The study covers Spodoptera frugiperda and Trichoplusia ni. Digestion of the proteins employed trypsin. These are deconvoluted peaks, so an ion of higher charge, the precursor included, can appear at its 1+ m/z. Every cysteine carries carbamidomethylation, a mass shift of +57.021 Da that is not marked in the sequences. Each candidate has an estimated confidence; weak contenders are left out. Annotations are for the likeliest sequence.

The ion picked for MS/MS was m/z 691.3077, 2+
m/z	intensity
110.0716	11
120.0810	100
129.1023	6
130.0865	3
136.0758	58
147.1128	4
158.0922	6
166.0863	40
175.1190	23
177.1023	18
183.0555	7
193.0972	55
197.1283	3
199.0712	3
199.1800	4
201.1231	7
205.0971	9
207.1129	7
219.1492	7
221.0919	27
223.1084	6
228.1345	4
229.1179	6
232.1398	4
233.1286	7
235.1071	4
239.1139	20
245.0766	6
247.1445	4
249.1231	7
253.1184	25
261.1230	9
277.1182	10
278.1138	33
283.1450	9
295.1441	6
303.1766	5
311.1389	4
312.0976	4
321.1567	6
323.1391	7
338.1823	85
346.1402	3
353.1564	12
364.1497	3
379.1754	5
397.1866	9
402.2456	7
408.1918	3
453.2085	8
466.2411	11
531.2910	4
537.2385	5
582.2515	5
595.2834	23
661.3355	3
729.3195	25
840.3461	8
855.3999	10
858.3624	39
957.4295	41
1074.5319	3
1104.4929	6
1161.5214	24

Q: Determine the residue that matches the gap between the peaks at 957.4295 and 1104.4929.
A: gap=147.0634; residue=phenylalanine (F); residue mass=147.0684

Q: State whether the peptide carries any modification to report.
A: None.

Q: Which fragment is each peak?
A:
ion	m/z
Imm-F	120.0810
Imm-Y	136.0758
y1-NH3	158.0922
y1	175.1190
internal GF-CO	177.1023
a2	193.0972
internal VE-CO	201.1231
internal GF	205.0971
internal FV-CO	219.1492
b2	221.0919
internal VE	229.1179
internal ED	245.0766
internal FV	247.1445
internal EF-CO	249.1231
internal EF	277.1182
b3	278.1138
y2-NH3	321.1567
y2	338.1823
y3	453.2085
y4	582.2515
y5	729.3195
y6-H2O	840.3461
y6	858.3624
y7	957.4295
y8	1104.4929
y9	1161.5214

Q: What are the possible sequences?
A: GYGFVEFEDYR
Confidence: 99%

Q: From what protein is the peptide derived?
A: Serine/arginine-rich splicing factor 5 isoform X1 (LOC126911682, A0A9R0F0S9, Spodoptera frugiperda), residues 38 to 48 (other genes whose proteins hold it: 1).

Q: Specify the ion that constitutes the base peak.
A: For m/z 120.0810, the assignment is Imm-F: the immonium ion of phenylalanine.

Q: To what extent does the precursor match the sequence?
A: Theory gives m/z 691.3066; the error is then +1.6 ppm.

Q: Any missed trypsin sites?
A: It has none.